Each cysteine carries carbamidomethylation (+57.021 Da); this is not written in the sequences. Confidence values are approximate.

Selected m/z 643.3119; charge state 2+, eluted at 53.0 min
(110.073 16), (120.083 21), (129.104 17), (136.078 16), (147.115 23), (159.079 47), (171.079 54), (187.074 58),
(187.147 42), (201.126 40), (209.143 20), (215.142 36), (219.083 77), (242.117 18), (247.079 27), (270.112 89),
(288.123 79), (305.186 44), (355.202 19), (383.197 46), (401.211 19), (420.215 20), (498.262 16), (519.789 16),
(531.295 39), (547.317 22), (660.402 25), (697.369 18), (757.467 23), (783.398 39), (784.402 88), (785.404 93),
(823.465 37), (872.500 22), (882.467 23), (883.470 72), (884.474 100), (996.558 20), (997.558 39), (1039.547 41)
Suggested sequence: DMSEYIEASIK
Probability: 0.99
Next best: none found
Calculated monoisotopic mass: 1284.5908 Da | Error: +14.4 ppm | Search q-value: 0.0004 | Measured neutral mass: 1284.609 Da | Stretches of unproven order: D1-M2, S3-E4, E7-I10
Peak annotations:
- y1+ +K, 147.12
- y5+, 547.32
- y6+ +I, 660.40
- y7+ +Y, 823.47
- y9+ +SE, 1039.55
- b2+ +DM, 247.08
- y1-H2O+, 129.10
- a2+, 219.08
- immonium Y, 136.08

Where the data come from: Peptides were generated by digestion with trypsin. Peptides were fragmented with HCD and the spectra were recorded on Q Exactive HF-X.